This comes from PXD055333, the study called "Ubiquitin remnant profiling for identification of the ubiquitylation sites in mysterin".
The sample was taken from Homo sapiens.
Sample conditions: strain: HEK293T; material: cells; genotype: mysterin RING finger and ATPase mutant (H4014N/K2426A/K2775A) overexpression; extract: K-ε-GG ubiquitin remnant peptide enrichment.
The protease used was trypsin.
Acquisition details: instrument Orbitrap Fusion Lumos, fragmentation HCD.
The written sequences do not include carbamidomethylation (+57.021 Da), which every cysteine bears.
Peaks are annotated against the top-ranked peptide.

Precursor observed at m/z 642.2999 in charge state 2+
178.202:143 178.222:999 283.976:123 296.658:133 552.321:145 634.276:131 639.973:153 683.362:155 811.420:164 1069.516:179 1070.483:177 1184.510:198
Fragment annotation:
552.321	y3
683.362	y4
811.420	y5
1069.516	y7
Peptide call: VDEEQMK[+114.0429]YK
Assignment confidence: probable
Runners-up: VDEEQMKYK[+114.0429] (unlikely)
Formula: C54H86N14O20S; Share of listed intensity explained: 24%; Bonds covered: 4 of 8; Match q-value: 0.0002; Source protein: X-ray repair cross-complementing protein 5 (XRCC5, P13010); Location: 326-334; Taxon: Homo sapiens; Order not fixed by the main ion series: V1-D2, K7-K9